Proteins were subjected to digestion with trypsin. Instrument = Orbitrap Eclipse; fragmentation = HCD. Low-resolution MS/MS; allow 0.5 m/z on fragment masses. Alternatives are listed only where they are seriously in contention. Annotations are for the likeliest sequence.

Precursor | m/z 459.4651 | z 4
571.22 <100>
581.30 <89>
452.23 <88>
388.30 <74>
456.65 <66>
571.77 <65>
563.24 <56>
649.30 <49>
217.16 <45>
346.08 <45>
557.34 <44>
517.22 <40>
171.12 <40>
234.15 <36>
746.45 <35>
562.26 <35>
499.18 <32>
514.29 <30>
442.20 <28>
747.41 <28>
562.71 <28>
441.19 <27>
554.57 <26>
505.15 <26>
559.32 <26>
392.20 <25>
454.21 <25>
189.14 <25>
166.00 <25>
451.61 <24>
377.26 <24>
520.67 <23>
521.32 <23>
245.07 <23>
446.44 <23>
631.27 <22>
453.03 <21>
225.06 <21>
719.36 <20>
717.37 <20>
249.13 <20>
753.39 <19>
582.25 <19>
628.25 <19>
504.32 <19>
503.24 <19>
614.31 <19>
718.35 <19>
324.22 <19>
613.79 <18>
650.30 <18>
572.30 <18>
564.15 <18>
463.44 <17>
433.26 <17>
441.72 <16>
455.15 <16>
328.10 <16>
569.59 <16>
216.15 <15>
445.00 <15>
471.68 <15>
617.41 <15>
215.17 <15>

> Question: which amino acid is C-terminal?
Lysine, symbol K.

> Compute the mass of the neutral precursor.
1833.831 Da, calculated as (m/z − 1.00728) × 4.

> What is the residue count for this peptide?
Residues: 16.

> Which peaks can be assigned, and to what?
y2 (234.15); y4 (452.23); y5 (581.30); b2 (217.16); b3 (346.08); b6 (746.45); b9²⁺ (514.29); b10²⁺ (571.22); y2-H2O (216.15); b3-H2O (328.10); a2 (189.14); b10-H2O²⁺ or a5 (562.26); y5+i (582.25)

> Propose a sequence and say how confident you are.
TDEFPRHGSNIEAM[Oxidation]SK
Probability correct: 0.99

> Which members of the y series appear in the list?
y2, y4 and y5.

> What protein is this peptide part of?
Acetyl-CoA acetyltransferase, cytosolic (ACAT2, Q9BWD1), residues 218 to 233.

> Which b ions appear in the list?
b2, b3, b6, b9 and b10.